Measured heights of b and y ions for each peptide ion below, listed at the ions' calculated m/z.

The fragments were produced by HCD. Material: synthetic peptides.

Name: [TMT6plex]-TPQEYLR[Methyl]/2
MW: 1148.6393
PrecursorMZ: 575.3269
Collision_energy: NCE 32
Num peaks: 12
189.135 739 y1
302.219 50 y2
331.218 869 b1
410.222 80 y6++
465.282 190 y3
556.329 110 b3
594.325 30 y4
685.372 460 b4
722.383 40 y5
819.436 999 y6
848.435 420 b5
961.519 300 b6

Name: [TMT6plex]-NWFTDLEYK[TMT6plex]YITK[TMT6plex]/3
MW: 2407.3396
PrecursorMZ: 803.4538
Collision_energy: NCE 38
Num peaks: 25
344.213 999 b1
376.276 929 y1
477.323 769 y2
530.292 480 b2
555.868 230 y5++
590.407 450 y3
637.400 539 y6++
677.361 370 b3
701.921 140 y7++
753.471 629 y4
758.463 949 y8++
778.409 140 b4
815.976 110 y9++
828.445 430 b9++
866.500 220 y10++
893.435 779 b5
909.977 250 b10++
940.034 220 y11++
966.519 140 b11++
1006.520 130 b6
1033.074 210 y12++
1110.729 80 y5
1135.562 200 b7
1273.792 40 y6
1298.625 90 b8

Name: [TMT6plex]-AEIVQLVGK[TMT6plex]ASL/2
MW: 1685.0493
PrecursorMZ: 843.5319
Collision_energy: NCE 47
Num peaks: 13
301.207 290 b1
402.263 300 y6++
430.250 999 b2
543.334 420 b3
642.402 250 b4
647.429 30 y4
698.950 10 b9++
704.450 90 y5
770.461 260 b5
803.519 50 y6
883.545 70 b6
916.603 20 y7
982.613 20 b7

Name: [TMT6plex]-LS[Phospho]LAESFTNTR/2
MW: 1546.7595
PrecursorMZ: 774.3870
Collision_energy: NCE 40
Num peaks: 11
175.119 649 y1
276.167 140 y2
343.254 999 b1
390.210 80 y3
491.257 60 y4
510.253 40 b2
638.326 40 y5
694.374 60 b4
854.400 80 y7
925.437 160 y8
1038.521 90 y9

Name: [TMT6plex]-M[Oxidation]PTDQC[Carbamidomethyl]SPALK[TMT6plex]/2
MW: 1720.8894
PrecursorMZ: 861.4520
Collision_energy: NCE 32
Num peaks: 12
376.276 899 y1
377.206 999 b1
489.360 300 y2
560.397 50 y3
657.450 849 y4
673.353 300 y10++
690.333 250 b4
744.482 350 y5
904.512 200 y6
1032.571 400 y7
1147.598 100 y8
1345.698 350 y10

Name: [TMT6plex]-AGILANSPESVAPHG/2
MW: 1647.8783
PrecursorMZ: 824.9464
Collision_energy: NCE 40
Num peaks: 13
213.098 999 y2
301.207 160 b1
310.151 490 y3
358.229 320 b2
381.188 80 y4
471.313 599 b3
584.397 589 b4
655.434 500 b5
769.477 539 b6
856.509 539 b7
1082.604 90 b9
1169.636 100 b10
1268.705 30 b11

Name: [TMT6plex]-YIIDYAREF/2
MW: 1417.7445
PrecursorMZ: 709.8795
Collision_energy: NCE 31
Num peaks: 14
166.086 50 y1
393.234 240 b1
506.318 210 b2
522.267 30 y4
562.819 230 b7++
619.402 120 b3
627.340 170 b8++
685.330 909 y5
734.429 999 b4
800.357 80 y6
897.492 150 b5
913.441 190 y7
968.529 130 b6
1026.526 250 y8

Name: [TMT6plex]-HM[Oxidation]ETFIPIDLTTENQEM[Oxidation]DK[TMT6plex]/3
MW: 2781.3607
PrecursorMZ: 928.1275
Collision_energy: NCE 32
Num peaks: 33
322.157 20 b3++
367.229 60 b1
372.681 130 b4++
376.276 330 y1
446.215 310 b5++
448.223 20 y5++
491.303 180 y2
502.757 240 b6++
505.245 50 y6++
514.265 20 b2
551.284 90 b7++
569.766 10 y7++
607.826 30 b8++
638.338 190 y3
643.307 30 b3
665.339 280 b9++
721.881 50 b10++
744.355 90 b4
767.381 240 y4
772.405 30 b11++
889.938 30 y13++
891.423 400 b5
895.439 110 y5
946.480 40 y14++
1004.507 999 b6
1008.501 20 b15++
1009.482 170 y6
1138.525 70 y7
1214.644 50 b8
1239.572 80 y8
1329.671 60 b9
1340.620 50 y9
1442.755 20 b10

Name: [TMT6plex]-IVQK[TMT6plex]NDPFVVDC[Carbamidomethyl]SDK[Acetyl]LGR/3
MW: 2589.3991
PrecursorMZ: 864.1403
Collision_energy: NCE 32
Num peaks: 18
175.119 10 y1
343.254 40 b1
442.323 20 b2
464.323 20 b4++
515.330 70 y4
521.345 20 b5++
578.858 999 b6++
700.919 50 b8++
750.453 50 b9++
799.987 20 b10++
857.501 40 b11++
877.420 60 y7
992.447 20 y8
1038.545 20 b14++
1091.515 30 y9
1124.583 20 y17++
1190.583 10 y10
1434.705 120 y12

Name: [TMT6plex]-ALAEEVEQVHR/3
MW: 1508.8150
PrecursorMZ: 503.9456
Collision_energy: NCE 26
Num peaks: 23
156.593 20 y2++
175.119 210 y1
206.127 20 y3++
270.156 60 y4++
301.207 20 b1
312.178 270 y2
334.677 150 y5++
384.212 220 y6++
411.246 280 y3
414.291 130 b2
448.733 80 y7++
485.328 370 b3
513.254 20 y8++
539.305 490 y4
614.371 500 b4
668.347 819 y5
743.414 999 b5
767.416 200 y6
842.482 230 b6
896.458 60 y7
971.525 90 b7
1099.583 30 b8
1198.652 30 b9

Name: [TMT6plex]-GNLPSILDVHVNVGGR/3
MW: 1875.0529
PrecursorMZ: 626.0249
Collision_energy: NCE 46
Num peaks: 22
175.119 160 y1
232.140 30 y2
287.192 110 b1
289.162 100 y3
369.704 100 y7++
388.230 110 y4
401.235 799 b2
419.238 10 y8++
502.273 380 y5
514.319 999 b3
601.342 450 y6
611.371 70 b4
698.403 519 b5
738.401 190 y7
811.488 120 b6
837.469 120 y8
924.572 20 b7
952.496 80 y9
1039.599 170 b8
1065.580 40 y10
1138.667 10 b9
1362.749 10 y13